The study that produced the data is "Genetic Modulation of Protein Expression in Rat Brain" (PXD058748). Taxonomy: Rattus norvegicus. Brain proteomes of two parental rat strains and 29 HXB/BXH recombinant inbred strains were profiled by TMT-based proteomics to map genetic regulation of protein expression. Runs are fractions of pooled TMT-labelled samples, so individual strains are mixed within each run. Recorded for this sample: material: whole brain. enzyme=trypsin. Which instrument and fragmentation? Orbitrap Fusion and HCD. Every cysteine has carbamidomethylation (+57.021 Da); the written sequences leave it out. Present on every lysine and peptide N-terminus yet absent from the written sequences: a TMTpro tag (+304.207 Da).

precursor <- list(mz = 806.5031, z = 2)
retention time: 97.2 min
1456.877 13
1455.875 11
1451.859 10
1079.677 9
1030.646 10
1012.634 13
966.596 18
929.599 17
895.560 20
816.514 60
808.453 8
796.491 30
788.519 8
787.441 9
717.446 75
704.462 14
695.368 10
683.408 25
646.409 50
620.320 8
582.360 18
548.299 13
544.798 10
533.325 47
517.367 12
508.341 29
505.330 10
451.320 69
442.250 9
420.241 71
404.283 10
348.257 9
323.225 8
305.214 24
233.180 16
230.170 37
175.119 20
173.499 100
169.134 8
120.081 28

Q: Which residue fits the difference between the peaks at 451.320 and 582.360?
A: gap=131.040; residue=methionine (M); residue mass=131.040

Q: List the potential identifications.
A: DILAVLTMK (confidence 99%)

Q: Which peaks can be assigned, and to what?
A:
305.214 whole tag
420.241 b1
451.320 y1
505.330 a2
533.325 b2
582.360 y2
646.409 b3
683.408 y3
717.446 b4
788.519 a5
796.491 y4
816.514 b5
895.560 y5
929.599 b6
966.596 y6
1012.634 b7-H2O
1030.646 b7
1079.677 y7

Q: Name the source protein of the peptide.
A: Heat shock 70 kDa protein 14 (Hspa14, Q6AYB4), residues 475 to 483.